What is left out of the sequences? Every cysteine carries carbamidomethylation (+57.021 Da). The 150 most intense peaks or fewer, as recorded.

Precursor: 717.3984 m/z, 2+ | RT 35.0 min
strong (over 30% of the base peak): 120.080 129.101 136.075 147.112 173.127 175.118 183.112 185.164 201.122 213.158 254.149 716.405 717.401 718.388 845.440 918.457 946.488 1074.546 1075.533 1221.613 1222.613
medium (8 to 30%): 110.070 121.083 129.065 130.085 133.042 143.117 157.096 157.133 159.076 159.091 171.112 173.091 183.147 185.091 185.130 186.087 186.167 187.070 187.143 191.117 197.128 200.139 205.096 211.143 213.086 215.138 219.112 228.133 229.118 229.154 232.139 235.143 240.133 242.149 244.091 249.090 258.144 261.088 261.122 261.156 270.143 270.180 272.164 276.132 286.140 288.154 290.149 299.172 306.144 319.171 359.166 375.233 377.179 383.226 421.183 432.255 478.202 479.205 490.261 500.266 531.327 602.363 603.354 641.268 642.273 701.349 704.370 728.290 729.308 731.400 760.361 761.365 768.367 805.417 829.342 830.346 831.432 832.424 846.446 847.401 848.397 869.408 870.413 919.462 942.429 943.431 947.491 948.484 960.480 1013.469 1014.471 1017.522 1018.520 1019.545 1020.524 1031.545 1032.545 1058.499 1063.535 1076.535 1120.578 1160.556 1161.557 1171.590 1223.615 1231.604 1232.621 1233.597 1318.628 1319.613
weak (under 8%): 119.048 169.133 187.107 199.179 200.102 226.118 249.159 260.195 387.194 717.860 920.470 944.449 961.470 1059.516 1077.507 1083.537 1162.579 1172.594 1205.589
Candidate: LVFGATNEAVLSGR, 90%
Monoisotopic mass: 1432.7674 Da | Bond coverage: 12 of 13 | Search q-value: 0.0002 | Observed mass: 1432.782 Da
Annotated peaks: immonium F = 120.080, immonium F iso1 = 121.083, y1 = 175.118, a2 = 185.164, a2 iso1 = 186.167, b2 = 213.158, y2 = 232.139, int(LSG-H2O) = 240.133, int(LSG) = 258.144, int(FGA) = 276.132, y3 = 319.171, int(FGAT) = 377.179, y4 = 432.255, y10-H2O(2+) = 500.266, y5 = 531.327, y6 = 602.363, y7 = 731.400, y8 = 845.440, y8 iso1 = 846.446, y9 = 946.488, y9 iso1 = 947.491, y10 = 1017.522, y10 iso1 = 1018.520, y11 = 1074.546, y12 = 1221.613, y12 iso1 = 1222.613, y12 iso2 = 1223.615
Another precursor seems to contribute: ISAFALTSYGCNK (2+), giving y1 = 147.112, b2 = 201.122, y2 = 261.156, y3 = 421.183, y4 = 478.202, b5 = 490.261, y5 = 641.268, y7 = 829.342, y8 = 942.429, y9 = 1013.469

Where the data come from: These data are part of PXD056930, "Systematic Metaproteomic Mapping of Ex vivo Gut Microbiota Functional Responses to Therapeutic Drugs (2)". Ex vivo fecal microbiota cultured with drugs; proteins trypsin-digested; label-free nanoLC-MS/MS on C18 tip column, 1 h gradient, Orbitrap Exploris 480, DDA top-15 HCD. For digestion, trypsin was used. Fragmentation by HCD; spectra measured on Orbitrap Exploris 480.